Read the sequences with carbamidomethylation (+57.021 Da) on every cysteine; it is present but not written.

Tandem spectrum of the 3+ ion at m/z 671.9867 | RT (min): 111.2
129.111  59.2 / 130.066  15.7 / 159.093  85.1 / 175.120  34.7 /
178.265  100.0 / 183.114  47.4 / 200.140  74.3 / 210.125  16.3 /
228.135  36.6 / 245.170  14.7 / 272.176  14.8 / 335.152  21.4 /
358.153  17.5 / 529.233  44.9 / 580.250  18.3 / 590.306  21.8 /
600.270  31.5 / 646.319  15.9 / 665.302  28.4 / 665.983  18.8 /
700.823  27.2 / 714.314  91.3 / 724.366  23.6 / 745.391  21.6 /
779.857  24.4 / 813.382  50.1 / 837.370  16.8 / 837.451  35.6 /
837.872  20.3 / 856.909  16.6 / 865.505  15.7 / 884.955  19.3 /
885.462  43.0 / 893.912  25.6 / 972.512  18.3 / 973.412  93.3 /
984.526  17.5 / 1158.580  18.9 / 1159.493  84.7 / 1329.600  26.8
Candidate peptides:
1. QVLDGTAGLWCVNAGHCR (99%)
PTMs: only the fixed ones
Formula: C84H132N28O26S2
Explained intensity: 66%
Bond coverage: 13 of 17
Species: Rhizobium etli
Precursor neutral mass: 2012.938 Da
Annotated peaks: 159.09 [imm(W)]; 175.12 [y1]; 200.14 [a2]; 210.13 [b2-H2O]; 228.14 [b2]; 335.15 [y2]; 529.23 [y4]; 580.25 [y9++]; 600.27 [y5]; 665.30 [y11++]; 665.98 [parent-H2O+++]; 700.82 [y12++]; 714.31 [y6]; 724.37 [b8-H2O]; 779.86 [y14++]; 813.38 [y7]; 837.37 [y15++]; 837.45 [b9-H2O]; 837.87 [y15++ isotope]; 893.91 [y16++]; 973.41 [y8]; 1159.49 [y9]; 1329.60 [y11]

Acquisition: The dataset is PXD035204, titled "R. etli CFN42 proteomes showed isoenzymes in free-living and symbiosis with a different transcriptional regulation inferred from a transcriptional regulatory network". The sample was sourced from Rhizobium etli CFN 42. Cells lysed in urea/CHAPS, reduced, alkylated with IAA, ethanol-precipitated, lysines chemically acetylated, trypsin-digested, SDC removed; nano-LC-MS/MS on Orbitrap, MaxQuant label-free identification. Experimental condition: strain: CFN42; material: bacteroids from root nodules; setting: symbiosis with Phaseolus vulgaris; time: 18 days post-inoculation. Protease used: trypsin. The peptide ions were fragmented by HCD; the mass spectrometer was LTQ.